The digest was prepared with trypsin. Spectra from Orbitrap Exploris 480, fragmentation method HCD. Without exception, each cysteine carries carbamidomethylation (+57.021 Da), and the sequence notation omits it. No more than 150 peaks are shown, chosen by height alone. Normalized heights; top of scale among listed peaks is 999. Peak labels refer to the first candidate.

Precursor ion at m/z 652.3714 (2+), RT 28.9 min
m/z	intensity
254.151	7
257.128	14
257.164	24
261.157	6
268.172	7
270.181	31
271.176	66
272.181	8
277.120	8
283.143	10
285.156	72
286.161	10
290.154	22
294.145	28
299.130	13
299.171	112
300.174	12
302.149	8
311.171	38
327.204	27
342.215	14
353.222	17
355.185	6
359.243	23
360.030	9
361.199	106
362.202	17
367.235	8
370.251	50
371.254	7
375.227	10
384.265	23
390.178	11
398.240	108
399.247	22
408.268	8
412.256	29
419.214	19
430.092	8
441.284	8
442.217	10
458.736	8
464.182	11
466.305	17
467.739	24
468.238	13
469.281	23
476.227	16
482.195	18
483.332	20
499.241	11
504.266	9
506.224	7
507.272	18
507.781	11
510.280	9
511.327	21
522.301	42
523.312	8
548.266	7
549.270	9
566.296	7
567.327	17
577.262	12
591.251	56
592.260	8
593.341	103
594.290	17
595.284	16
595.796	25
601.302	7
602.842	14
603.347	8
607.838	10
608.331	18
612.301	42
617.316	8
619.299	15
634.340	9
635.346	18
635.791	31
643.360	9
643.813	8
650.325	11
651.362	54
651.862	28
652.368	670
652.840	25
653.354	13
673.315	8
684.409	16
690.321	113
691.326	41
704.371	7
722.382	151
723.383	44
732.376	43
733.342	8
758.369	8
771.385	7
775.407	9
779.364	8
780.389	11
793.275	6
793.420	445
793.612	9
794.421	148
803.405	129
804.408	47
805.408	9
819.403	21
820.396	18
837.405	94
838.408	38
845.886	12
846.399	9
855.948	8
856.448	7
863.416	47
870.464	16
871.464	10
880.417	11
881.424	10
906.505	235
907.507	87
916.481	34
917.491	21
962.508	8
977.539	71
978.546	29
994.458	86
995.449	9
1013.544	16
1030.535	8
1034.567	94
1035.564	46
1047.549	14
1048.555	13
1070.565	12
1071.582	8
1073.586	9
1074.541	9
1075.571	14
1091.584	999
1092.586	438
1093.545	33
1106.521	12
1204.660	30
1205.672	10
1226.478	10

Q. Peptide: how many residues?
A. It has 13 residues.

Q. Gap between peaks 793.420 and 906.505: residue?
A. Here the gap is 113.085, a match for leucine or isoleucine (L/I) with its residue mass of 113.084.

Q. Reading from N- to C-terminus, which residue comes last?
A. The residue is arginine (R).

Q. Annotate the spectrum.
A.
y3 +LAR 359.243
y4 +Y 522.301
y5 +A 593.341
y6 +E 722.382
y7 +A 793.420
y8 +I 906.505
y9 +A 977.539
y10 +G 1034.567
y11 +G 1091.584
y12 +I 1204.660
y12++ 602.842
b3 +VIG 270.181
b4 +G 327.204
b5 +A 398.240
b6 +I 511.327
y3-NH3 342.215
y6-H2O 704.371
y7-H2O 775.407
y11-H2O 1073.586
y11-NH3 1074.541
a6 483.332
p-H2O++ 643.360
p++ 652.368
internal IGGA 299.171
internal IGGA isotope 300.174
b5 isotope 399.247
y12++ isotope 603.347
y6 isotope 723.383
y7 isotope 794.421
y8 isotope 907.507
y9 isotope 978.546
y10 isotope 1035.564
y11 isotope 1092.586
y12 isotope 1205.672

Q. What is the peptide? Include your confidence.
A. VIGGAIAEAYLAR
Certainty: 0.99
Competing matches: none in contention

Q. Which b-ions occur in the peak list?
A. b3, b4, b5 and b6.

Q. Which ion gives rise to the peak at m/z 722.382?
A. m/z 722.382 is y6: the last 6 residues (EAYLAR), charge 1+.

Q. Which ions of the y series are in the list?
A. y3, y4, y5, y6, y7, y8, y9, y10, y11 and y12.

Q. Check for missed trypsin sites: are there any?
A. No missed sites.